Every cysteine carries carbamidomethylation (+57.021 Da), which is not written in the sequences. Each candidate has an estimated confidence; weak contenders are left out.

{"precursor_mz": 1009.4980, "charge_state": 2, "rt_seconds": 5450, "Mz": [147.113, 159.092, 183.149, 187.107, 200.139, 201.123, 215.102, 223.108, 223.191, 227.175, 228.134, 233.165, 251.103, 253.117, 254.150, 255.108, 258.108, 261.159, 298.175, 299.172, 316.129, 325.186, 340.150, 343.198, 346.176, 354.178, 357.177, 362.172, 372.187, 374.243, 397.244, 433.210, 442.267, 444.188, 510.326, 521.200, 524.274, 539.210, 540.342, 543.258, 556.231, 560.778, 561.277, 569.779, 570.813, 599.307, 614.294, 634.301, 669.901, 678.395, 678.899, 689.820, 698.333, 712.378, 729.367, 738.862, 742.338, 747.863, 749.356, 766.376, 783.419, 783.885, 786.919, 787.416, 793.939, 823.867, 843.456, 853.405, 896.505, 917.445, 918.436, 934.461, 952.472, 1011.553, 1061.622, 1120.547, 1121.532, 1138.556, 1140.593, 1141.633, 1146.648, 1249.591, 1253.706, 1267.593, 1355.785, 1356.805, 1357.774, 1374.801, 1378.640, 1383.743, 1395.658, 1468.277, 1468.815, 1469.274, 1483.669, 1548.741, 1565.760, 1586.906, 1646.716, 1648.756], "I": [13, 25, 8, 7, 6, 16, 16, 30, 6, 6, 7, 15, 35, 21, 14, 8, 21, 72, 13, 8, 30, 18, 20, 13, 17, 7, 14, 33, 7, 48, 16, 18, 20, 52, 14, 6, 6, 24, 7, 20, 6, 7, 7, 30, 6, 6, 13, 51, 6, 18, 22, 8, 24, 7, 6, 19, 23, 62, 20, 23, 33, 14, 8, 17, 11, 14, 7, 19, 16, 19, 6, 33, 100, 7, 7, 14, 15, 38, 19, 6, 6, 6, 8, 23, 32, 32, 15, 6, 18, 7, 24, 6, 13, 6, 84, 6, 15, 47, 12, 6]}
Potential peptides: {"QPENSPLSVWEQVAISYA": "confident"}
PTMs: none
Molecular formula: C91H136N22O30
Theoretical neutral mass: 2016.9793 Da
Share of listed intensity explained: 31%
Backbone bonds with an ion: 11 of 17
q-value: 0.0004
Taxon: Synechocystis sp.
Order not fixed by the main ion series: Q1-S5, P6-L7, Y17-A18
Peak assignments:
| m/z | ion |
|---|---|
| 159.092 | W immonium |
| 253.117 | y2 |
| 298.175 | int(SPL) |
| 299.172 | int(QVA) |
| 340.150 | y3 |
| 357.177 | int(EQV) |
| 397.244 | int(PLSV) |
| 444.188 | int(WEQ) |
| 524.274 | y5 |
| 539.210 | b5-NH3 |
| 543.258 | int(VWEQ) |
| 556.231 | b5 |
| 749.356 | b7-NH3 |
| 766.376 | b7 |
| 853.405 | b8 |
| 934.461 | b9-H2O |
| 952.472 | b9 |
| 1120.547 | b10-H2O |
| 1121.532 | b10-NH3 |
| 1138.556 | b10 |
| 1249.591 | b11-H2O |
| 1267.593 | b11 |
| 1378.640 | b12-NH3 |
| 1395.658 | b12 |
| 1548.741 | b14-NH3 |
| 1565.760 | b14 |

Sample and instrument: The sample analysed here came from Synechocystis sp. PCC 6803 substr. GT-S. The sample: treatment: BS3 chemical cross-linking. The protein sample was treated with trypsin for digestion. Acquisition was done on Q Exactive HF.